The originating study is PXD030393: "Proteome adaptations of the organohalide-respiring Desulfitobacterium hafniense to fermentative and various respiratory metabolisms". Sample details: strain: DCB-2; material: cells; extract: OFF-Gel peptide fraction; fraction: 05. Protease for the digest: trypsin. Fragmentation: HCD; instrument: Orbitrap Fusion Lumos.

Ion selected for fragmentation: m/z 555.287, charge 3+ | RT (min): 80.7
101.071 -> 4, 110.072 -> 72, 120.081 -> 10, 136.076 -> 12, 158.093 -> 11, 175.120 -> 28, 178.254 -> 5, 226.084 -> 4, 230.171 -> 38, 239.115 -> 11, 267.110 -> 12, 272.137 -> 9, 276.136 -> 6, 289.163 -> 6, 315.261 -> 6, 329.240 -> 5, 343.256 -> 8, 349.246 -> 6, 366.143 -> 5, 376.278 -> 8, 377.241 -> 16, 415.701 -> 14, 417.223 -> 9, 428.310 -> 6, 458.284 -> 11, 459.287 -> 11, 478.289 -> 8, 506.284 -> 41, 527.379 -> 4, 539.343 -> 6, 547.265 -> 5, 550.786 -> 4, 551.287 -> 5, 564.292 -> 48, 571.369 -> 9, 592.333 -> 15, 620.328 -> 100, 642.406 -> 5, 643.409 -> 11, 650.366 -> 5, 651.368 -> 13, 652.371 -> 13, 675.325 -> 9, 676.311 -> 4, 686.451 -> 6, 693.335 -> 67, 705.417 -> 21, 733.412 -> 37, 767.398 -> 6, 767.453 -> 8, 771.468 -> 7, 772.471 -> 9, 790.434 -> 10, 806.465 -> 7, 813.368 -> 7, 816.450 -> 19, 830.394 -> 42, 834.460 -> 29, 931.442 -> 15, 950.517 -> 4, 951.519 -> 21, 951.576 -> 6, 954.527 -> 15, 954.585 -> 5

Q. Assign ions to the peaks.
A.
101.07  imm. Q
110.07  imm. H
120.08  imm. F
158.09  y_1-17
175.12  y_1
230.17  intact tag
239.12  internal TH
267.11  internal HE
272.14  y_2-17
276.14  internal FQ
289.16  y_2
349.25  a_1
377.24  b_1
415.70  y_6^2
417.22  y_3
478.29  a_2
506.28  b_2
547.27  y_4-17
550.79  b_7^2
551.29  b_7^2 isotope
564.29  y_4
592.33  a_3
620.33  b_3
675.33  y_5-18
676.31  y_5-17
693.34  y_5
705.42  a_4
733.41  b_4
806.47  a_5
813.37  y_6-17
816.45  b_5-18
830.39  y_6
834.46  b_5
931.44  y_7

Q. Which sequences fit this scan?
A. [TMT6plex]-FENLTHEFQNR (prob. 99%)

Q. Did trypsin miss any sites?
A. The peptide contains none.

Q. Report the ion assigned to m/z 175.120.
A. The peak at m/z 175.120 is y_1: the last residue (R), charge 1+.

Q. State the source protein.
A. Transcriptional regulator, LysR family (Dhaf_1575, B8FPA0), residues 75 to 85.

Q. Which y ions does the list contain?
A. y1, y2, y3, y4, y5, y6 and y7.